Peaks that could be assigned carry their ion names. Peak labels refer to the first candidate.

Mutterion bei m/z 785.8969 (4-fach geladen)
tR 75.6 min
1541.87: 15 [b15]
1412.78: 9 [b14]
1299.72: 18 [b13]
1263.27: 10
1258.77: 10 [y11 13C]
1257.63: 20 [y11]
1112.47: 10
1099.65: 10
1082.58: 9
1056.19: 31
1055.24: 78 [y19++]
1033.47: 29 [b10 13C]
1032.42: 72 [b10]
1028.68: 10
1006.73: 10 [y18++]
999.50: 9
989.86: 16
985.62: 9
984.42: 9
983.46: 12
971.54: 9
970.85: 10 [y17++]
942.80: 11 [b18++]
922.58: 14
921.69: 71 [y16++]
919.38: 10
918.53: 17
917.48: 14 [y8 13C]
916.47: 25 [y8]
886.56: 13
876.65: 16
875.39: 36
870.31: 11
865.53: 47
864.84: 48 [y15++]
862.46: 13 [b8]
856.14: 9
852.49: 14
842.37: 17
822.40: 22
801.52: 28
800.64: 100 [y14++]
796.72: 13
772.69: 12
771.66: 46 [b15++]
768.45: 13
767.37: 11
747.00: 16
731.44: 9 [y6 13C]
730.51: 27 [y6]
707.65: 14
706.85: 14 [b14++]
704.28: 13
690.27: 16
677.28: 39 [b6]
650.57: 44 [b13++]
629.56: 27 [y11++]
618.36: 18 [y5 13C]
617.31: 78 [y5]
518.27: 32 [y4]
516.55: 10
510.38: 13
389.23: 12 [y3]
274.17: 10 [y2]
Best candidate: AEEIAYGQGLPAVIEPNMPMIDAIVEDVR (99%)
Calculated mass: 3139.5570 Da
Matched intensity: 63%
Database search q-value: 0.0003
Measured neutral mass: 3139.558 Da

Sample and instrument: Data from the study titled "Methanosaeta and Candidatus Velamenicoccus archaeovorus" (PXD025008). Proteins were cut into peptides with trypsin. Spectra were acquired by CID fragmentation; the instrument was LTQ Orbitrap Velos. Fragment masses are of low resolution, good to about 0.5 m/z.